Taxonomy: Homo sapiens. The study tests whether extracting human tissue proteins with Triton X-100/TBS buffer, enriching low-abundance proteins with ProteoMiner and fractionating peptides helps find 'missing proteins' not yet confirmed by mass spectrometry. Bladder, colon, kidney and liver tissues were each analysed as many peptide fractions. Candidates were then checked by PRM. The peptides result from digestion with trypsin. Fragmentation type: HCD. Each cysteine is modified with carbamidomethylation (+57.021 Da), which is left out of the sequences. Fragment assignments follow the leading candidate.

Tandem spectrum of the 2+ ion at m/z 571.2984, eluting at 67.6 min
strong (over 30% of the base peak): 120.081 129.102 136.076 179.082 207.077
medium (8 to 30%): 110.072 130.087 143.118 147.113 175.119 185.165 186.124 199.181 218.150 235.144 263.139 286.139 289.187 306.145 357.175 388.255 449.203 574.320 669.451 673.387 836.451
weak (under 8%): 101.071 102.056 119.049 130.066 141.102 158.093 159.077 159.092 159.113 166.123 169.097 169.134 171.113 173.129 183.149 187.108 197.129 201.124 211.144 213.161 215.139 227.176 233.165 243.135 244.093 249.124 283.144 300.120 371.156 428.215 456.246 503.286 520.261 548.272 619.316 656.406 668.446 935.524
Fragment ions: {"136.076": "immonium Y", "207.077": "b1", "179.082": "a1", "129.102": "y1-H2O", "235.144": "internal VY-CO", "836.451": "y8", "306.145": "b2", "574.320": "y6", "147.113": "y1", "673.387": "y7", "286.139": "internal VAD", "263.139": "internal VY", "289.187": "y3", "388.255": "y4", "218.150": "y2", "130.087": "y1-NH3", "143.118": "internal VA-CO", "449.203": "internal YVAD", "357.175": "internal ADVA", "171.113": "internal VA", "503.286": "y5", "935.524": "y9", "201.124": "y2-NH3"}
Candidate sequences:
1. (carb)-YVYVADVAAK (prob. 99%)
Precursor mass error: +0.6 ppm | Intensity explained: 66% | Bond coverage: 9 of 9 | Organism: Homo sapiens | Measured neutral mass: 1140.582 Da